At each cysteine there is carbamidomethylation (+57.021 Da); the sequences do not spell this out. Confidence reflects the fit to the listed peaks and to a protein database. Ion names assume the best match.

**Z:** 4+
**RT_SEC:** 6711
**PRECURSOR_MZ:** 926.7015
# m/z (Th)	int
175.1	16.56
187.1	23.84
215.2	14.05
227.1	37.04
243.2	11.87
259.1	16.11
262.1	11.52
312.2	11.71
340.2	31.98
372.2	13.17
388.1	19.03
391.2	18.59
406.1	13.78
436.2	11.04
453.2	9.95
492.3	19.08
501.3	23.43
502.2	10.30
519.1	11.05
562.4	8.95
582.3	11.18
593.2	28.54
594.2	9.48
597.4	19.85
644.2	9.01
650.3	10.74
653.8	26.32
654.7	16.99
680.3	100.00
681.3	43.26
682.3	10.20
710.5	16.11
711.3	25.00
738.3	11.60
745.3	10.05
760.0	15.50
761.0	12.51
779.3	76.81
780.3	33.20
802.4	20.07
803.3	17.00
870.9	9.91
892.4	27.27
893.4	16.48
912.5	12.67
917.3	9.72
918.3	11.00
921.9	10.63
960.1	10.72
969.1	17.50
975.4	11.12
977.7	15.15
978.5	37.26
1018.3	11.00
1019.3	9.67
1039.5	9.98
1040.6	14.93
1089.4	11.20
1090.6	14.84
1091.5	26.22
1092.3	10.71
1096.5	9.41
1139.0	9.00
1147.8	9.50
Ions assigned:
y1: 175.1
y3: 391.2
y4: 492.3
y5: 593.2
y6: 680.3
y7: 779.3
y8: 892.4
y9: 1039.5
b2: 215.2
b9: 1018.3
b16 2+: 870.9
b21 2+: 1147.8
b17-H2O 2+: 912.5
b18-H2O 2+: 969.1
a2: 187.1
b20 2+ or y29 3+: 1091.5
y5 13C: 594.2
y6 13C: 681.3
y7 13C: 780.3
y8 13C: 893.4
Best hit: TLGCW[Dioxidation]PLTGAVESHAQTLPEIIEEM[Oxidation]LVSTTSER, 85%; another sequence or form, 15%
Mods: dioxidation on W5 and oxidation on M25 | Calculated monoisotopic mass: 3702.7757 Da | Mass error: +0.3 ppm | Explained intensity: 44% | Backbone bonds with an ion: 12 of 32 | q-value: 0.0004

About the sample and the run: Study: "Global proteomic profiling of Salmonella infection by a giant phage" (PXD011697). Sampled organism(s): Salmonella phage SPN3US. The sample: material: cells; medium: M9CA medium with glucose. Digestion was done with trypsin. The instrument was Orbitrap Fusion Lumos. MS2 resolution: low (0.5 m/z tolerance).